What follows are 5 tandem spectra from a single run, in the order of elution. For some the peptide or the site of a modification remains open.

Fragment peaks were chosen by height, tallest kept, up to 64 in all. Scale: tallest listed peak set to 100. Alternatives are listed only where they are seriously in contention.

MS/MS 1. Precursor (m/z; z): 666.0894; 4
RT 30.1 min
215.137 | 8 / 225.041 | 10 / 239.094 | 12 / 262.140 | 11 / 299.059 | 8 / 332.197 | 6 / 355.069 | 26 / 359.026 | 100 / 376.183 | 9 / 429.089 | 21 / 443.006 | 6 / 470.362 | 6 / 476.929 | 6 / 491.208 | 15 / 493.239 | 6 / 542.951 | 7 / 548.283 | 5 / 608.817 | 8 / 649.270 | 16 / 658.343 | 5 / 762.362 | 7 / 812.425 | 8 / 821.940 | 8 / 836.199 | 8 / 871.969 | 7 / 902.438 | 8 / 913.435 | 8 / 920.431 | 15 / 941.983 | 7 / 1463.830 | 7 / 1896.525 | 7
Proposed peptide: KLSKPC[+57.0215]QNKTEISQVGTISAN[+0.9840]NDK (leaning, 70%) / KLSKPC[+57.0215]QNKTEISQVGTISANN[+0.9840]DK (doubtful, 15%)
Fragment ions (top candidate):
mz,ion
262.140,y2
376.183,y3
491.208,y4
548.283,b14+++
649.270,y6
762.362,y7
821.940,b14++
920.431,y9
941.983,b17-NH3++

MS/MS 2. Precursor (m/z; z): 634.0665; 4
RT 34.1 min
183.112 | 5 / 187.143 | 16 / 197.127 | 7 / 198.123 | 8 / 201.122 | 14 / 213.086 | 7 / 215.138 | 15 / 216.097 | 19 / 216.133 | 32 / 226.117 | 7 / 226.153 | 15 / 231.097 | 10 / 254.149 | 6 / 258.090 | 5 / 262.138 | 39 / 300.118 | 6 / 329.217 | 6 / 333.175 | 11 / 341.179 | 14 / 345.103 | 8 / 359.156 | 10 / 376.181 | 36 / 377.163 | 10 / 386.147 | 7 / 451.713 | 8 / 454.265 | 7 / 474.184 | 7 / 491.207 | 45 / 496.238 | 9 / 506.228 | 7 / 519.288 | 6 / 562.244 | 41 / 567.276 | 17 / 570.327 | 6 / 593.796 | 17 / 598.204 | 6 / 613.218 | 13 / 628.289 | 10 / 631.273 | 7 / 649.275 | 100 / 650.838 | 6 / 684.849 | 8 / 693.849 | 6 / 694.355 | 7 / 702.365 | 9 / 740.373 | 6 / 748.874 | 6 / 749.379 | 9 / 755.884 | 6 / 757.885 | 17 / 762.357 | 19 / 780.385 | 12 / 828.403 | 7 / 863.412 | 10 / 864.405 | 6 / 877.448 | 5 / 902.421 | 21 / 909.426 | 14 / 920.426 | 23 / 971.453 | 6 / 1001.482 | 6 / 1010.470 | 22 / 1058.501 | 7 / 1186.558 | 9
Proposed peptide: LSKPC[+57.0215]QNKTEISQVGTISAN[+0.9840]NDK (tentative, 55%) / LSKPC[+57.0215]QNKTEISQVGTISANN[+0.9840]DK (tentative, 45%)
Fragment ions (top candidate):
mz,ion
183.112,b2-H2O
187.143,internal-TI-CO
197.127,internal-TI-H2O
198.123,internal-SK-H2O
201.122,b2
213.086,internal-TE-H2O
215.138,internal-TI
216.097,internal-SQ
216.133,internal-SK
226.153,internal-KP
231.097,internal-TE
258.090,internal-PC[+57.0215]
262.138,y2
329.217,b3
345.103,internal-N[+0.9840]ND
359.156,y3-NH3
376.181,y3
386.147,internal-PC[+57.0215]Q
451.713,y9-H2O++
474.184,y4-NH3
491.207,y4
562.244,y5
593.796,b10++
631.273,y6-H2O
649.275,y6
684.849,b12-H2O++
693.849,b12++
694.355,b12++ 13C
748.874,b13-H2O++
749.379,b13-H2O++ 13C
757.885,b13++
762.357,y7
780.385,y15-H2O++
828.403,b7
863.412,y8
877.448,b16-H2O++
902.421,y9-H2O
920.426,y9
1001.482,y10-H2O

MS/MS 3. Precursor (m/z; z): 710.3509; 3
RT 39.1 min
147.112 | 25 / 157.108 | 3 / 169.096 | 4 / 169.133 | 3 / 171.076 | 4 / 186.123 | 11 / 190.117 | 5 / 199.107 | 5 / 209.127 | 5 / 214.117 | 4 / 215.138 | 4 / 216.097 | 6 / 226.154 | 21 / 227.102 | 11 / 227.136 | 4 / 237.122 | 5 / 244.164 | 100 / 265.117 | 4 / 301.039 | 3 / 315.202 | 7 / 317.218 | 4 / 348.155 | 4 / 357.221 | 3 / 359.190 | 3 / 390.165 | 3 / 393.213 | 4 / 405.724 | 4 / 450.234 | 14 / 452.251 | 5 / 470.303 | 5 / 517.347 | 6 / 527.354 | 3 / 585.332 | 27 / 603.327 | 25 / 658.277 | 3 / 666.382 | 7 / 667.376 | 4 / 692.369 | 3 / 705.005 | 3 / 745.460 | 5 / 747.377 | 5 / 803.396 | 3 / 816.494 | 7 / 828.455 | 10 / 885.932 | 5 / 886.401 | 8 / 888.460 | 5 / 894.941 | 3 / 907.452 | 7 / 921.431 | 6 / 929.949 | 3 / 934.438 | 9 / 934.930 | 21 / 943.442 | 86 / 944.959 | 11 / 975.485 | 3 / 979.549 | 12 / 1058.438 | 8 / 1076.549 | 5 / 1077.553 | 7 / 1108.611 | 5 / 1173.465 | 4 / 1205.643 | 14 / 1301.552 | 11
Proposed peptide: RVTIDKDNSTIVEGYGDPK and a sodium ion in place of a proton (+21.982 Da), position not fixed by the fragments (fairly confident, 90%)
Fragment ions:
mz,ion
147.112,y1
215.138,internal-TI
226.154,y2-H2O
227.136,y2-NH3
244.164,y2
357.221,b3
359.190,y3
405.724,b7-H2O++
470.303,b4
585.332,b5
747.377,b13++
828.455,b7
885.932,b16++
934.438,b17-H2O++
934.930,b17-NH3++
943.442,b17++

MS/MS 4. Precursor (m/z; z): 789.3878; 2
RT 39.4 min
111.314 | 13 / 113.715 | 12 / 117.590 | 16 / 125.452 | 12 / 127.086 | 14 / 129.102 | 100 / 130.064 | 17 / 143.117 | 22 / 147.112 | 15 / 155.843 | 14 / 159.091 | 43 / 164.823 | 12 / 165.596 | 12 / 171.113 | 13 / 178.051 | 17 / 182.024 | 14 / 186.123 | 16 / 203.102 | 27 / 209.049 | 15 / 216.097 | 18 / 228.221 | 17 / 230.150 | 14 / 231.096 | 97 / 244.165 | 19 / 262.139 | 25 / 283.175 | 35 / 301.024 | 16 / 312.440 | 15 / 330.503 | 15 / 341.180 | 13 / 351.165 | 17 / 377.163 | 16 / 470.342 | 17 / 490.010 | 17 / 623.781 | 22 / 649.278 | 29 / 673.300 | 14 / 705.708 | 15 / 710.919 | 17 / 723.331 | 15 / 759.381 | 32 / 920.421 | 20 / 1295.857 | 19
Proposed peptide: TEISQVGTISANN[+0.9840]DK (leaning, 65%)
Fragment ions:
mz,ion
129.102,y1-H2O
147.112,y1
203.102,a2
231.096,b2
262.139,y2
377.163,y3
649.278,y6
920.421,y9

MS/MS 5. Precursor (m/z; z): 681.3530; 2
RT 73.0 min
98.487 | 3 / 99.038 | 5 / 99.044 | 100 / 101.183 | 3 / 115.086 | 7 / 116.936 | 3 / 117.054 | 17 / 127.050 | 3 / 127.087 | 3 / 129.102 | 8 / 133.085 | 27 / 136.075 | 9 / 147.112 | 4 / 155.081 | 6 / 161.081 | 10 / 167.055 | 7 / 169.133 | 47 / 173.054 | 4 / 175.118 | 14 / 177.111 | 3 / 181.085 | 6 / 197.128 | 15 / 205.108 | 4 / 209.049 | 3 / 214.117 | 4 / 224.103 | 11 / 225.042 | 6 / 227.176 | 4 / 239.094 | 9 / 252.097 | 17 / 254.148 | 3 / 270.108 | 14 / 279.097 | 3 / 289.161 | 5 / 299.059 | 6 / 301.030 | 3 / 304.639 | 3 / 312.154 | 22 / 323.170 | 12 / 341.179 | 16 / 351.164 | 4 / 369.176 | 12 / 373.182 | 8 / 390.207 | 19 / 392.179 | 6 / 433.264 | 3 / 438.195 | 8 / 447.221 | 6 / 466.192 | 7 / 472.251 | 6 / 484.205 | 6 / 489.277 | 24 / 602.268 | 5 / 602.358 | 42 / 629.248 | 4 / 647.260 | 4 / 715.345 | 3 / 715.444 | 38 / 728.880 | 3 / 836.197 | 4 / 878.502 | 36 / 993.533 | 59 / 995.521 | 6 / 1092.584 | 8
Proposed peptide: N[+0.9840]GPVDYIIVTNR (confident, 99%)
Fragment ions:
mz,ion
127.087,internal-GP-CO
136.075,imm Y
155.081,internal-GP
169.133,internal-PV-CO
173.054,b2
175.118,y1
197.128,internal-PV
227.176,internal-II
252.097,b3-H2O
254.148,internal-GPV
270.108,b3
279.097,internal-DY
289.161,y2
312.154,internal-PVD
341.179,a4
351.164,b4-H2O
369.176,b4
373.182,y3-NH3
390.207,y3
392.179,internal-DYI
466.192,b5-H2O
472.251,y4-NH3
484.205,b5
489.277,y4
602.358,y5
629.248,b6-H2O
647.260,b6
715.444,y6
878.502,y7
993.533,y8
1092.584,y9

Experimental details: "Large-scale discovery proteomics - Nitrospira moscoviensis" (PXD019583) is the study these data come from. Sample origin: Nitrospira moscoviensis. Digestion of the proteins employed trypsin. The instrument in this experiment was Q Exactive.